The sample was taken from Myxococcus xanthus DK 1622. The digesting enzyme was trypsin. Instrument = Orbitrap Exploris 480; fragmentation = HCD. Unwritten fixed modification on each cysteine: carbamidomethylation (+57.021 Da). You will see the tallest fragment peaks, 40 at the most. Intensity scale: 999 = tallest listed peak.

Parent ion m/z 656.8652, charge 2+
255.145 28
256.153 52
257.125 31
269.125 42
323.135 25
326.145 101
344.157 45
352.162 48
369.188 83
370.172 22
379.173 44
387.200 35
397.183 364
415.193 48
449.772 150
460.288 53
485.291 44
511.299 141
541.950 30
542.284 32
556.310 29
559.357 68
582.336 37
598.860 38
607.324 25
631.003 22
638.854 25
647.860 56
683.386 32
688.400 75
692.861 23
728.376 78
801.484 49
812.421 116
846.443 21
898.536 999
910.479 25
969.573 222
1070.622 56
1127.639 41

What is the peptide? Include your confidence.
GGAGTAPLEVTALR
Probability: 99%

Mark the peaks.
mz,ion
460.288,y4
559.357,y5
688.400,y6
801.484,y7
898.536,y8
449.772,y8++
969.573,y9
485.291,y9++
1070.622,y10
1127.639,y11
344.157,b5
415.193,b6
326.145,b5-H2O
397.183,b6-H2O
607.324,b8-H2O
387.200,a6
647.860,parent-H2O++
Probably mixed in: RGQGPETTIVHHAAPAPVAASVGVEYTAPAAPR (5+), giving y5 511.299, y6 582.336, y7 683.386, y8 846.443